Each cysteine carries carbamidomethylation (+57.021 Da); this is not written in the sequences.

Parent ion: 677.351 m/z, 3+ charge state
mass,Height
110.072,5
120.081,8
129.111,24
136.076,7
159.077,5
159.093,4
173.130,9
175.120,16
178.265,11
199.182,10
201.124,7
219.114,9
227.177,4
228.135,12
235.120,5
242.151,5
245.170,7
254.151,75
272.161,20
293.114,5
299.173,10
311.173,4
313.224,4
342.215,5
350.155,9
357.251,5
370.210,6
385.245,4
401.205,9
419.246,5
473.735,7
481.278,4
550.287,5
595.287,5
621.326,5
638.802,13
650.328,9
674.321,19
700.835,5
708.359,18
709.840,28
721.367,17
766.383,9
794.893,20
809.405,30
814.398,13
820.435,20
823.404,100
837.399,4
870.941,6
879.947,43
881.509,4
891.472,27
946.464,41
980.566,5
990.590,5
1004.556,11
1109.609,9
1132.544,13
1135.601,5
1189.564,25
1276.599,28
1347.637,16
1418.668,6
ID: ASILGGLAASGWHTSAMLMR
Confidence in the match: very high, 99%
Other possibilities: none close
Mods: none | Chemical formula: C88H144N26O25S2 | Bond coverage: 17 of 19 | Protein match: Probable enoyl-CoA hydratase protein (RHE_CH03033, Q2K5T6) | Protein's organism: Rhizobium etli | Observed mass: 2029.031 Da | Order not fixed by the main ion series: A1-S2, L18-M19
Ions assigned:
110.072: imm H
159.077: b2
159.093: imm W
173.130: internal-SI-CO
175.120: y1
199.182: internal-IL-CO
201.124: internal-SI
227.177: internal-IL
228.135: internal-LGG
242.151: internal-GLA
254.151: b3-H2O
272.161: b3
299.173: internal-GGLA
357.251: a4
385.245: b4
419.246: y3
473.735: y8²⁺
481.278: b6-H2O
550.287: y4
595.287: y10²⁺
621.326: y5
638.802: y11²⁺
674.321: y12²⁺
700.835: y13-H2O²⁺
708.359: y6
709.840: y13²⁺
766.383: y14²⁺
794.893: y15²⁺
809.405: y7
814.398: y16-H2O²⁺
823.404: y16²⁺
870.941: y17-H2O²⁺
879.947: y17²⁺
946.464: y8
1132.544: y9
1189.564: y10
1276.599: y11
1347.637: y12
1418.668: y13

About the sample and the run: Taxonomy: Rhizobium etli CFN 42. Experimental condition: strain: CFN42; material: bacteroids from root nodules; setting: symbiosis with Phaseolus vulgaris; time: 18 days post-inoculation. The digestion used trypsin. Fragmentation: HCD; instrument: LTQ.